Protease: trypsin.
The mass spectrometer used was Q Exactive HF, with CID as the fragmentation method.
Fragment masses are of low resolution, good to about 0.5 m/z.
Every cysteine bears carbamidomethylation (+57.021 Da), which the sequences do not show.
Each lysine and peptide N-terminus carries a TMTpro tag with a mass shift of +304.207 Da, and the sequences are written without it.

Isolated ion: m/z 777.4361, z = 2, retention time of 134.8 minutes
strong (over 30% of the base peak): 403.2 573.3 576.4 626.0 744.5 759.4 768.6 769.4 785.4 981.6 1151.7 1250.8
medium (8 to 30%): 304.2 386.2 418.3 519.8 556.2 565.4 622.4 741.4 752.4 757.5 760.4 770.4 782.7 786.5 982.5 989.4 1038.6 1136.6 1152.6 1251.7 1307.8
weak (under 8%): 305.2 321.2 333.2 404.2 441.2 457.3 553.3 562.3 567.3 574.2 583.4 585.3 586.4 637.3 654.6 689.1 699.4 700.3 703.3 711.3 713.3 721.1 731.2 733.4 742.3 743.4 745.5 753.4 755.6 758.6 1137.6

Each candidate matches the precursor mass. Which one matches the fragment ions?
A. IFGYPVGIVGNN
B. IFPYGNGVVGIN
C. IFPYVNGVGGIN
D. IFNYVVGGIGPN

IFGYPVGIVGNN, option A.

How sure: almost certain, 99%
Assigned peaks:
y3 304.2
y4-NH3 386.2
y4 403.2
y4 iso1 404.2
b1 418.3
y6-NH3 556.2
b2 565.4
y6 573.3
y6 iso1 574.2
b3 622.4
y8-NH3 752.4
y8-NH3 iso1 753.4
a4 757.5
precursor-H2O^2 768.6
y8 769.4
y8 iso1 770.4
b4 785.4
b4 iso1 786.5
b6 981.6
b6 iso1 982.5
y10 989.4
b7 1038.6
y11 1136.6
y11 iso1 1137.6
b8 1151.7
b8 iso1 1152.6
b9 1250.8
b9 iso1 1251.7
b10 1307.8